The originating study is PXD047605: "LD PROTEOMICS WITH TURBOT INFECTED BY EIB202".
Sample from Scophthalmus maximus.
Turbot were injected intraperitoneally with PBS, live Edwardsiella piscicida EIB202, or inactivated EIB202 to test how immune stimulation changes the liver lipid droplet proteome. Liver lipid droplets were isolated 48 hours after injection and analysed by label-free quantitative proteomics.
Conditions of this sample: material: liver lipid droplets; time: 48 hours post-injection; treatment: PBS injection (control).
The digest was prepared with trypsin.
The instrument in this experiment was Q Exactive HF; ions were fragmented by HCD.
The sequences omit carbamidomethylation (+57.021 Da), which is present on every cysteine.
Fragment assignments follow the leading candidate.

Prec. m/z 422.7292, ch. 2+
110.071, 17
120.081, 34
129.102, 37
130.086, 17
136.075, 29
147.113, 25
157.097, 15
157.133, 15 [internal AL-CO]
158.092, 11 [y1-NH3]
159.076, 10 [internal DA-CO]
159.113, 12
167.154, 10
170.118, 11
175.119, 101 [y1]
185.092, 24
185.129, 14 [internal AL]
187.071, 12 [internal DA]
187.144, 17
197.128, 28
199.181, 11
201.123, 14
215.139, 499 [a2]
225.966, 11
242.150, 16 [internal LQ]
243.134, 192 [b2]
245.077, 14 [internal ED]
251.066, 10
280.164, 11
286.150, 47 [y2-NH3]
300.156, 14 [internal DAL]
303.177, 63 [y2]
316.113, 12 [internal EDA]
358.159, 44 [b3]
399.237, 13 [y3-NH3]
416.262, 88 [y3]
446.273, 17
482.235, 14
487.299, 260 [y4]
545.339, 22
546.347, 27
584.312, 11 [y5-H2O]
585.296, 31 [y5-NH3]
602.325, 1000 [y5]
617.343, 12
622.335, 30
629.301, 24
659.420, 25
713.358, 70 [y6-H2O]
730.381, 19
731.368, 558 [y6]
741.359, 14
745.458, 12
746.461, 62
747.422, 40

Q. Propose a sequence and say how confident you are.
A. LEDALQR
Confidence: 0.99